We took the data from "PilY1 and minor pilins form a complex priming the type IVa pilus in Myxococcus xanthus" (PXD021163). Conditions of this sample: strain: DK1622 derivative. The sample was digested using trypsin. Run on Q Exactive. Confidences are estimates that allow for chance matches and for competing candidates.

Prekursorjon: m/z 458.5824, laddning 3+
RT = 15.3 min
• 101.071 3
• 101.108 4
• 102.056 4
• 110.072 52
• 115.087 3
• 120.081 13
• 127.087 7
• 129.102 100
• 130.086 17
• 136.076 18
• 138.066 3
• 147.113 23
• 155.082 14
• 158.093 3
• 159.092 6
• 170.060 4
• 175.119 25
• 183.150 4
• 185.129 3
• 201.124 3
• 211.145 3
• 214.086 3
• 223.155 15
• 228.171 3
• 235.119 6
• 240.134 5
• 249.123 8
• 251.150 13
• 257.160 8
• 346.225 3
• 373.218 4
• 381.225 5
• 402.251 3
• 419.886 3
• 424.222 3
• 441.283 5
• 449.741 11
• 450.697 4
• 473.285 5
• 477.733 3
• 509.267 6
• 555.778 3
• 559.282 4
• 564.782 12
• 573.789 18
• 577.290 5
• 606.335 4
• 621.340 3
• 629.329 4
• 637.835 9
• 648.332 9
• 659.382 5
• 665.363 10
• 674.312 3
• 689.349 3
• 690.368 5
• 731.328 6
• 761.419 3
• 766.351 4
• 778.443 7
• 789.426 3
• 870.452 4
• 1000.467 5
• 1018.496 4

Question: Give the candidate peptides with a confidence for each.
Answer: {"VKEFFGREPHK": "almost certain, 99%"}

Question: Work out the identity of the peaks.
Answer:
m/z 129.102: y1-H2O
m/z 110.072: imm H
m/z 147.113: y1
m/z 573.789: y9^2+
m/z 130.086: y1-NH3
m/z 120.081: imm F
m/z 564.782: y9-H2O^2+
m/z 637.835: y10^2+
m/z 509.267: y8^2+
m/z 381.225: y3
m/z 690.368: b6-H2O
m/z 629.329: y10-NH3^2+
m/z 870.452: y7
m/z 101.108: imm K
m/z 102.056: imm E
m/z 228.171: b2
m/z 211.145: b2-NH3

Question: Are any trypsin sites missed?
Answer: Cleavage was missed after K2 and R7, for a total of 2.

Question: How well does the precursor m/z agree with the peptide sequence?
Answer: Referenced to the computed m/z of 458.5823, the error is +0.1 ppm.